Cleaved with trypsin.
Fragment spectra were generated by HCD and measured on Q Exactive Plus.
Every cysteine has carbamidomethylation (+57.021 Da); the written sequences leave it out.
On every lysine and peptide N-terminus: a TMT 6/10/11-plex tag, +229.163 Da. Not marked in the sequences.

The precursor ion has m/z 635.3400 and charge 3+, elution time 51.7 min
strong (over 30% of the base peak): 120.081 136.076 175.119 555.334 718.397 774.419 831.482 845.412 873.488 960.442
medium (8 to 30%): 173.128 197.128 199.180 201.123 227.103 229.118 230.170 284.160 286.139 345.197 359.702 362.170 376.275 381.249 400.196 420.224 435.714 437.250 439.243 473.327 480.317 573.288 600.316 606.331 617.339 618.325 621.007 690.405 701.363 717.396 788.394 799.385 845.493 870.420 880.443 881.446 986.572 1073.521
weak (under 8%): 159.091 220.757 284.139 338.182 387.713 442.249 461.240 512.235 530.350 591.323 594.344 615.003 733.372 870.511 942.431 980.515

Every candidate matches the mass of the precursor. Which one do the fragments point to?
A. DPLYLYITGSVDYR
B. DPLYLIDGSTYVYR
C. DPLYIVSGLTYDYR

(B)

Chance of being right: 0.99
Assigned peaks: 136.076 immonium Y | 175.119 y1 | 201.123 int ID-CO | 229.118 int ID | 230.170 intact tag | 286.139 int IDG | 338.182 y2 | 345.197 b1 | 420.224 y3-NH3 | 437.250 y3 | 442.249 b2 | 555.334 b3 | 600.316 y4 | 690.405 a4 | 701.363 y5 | 718.397 b4 | 788.394 y6 | 831.482 b5 | 845.412 y7 | 942.431 y8-H2O | 960.442 y8 | 1073.521 y9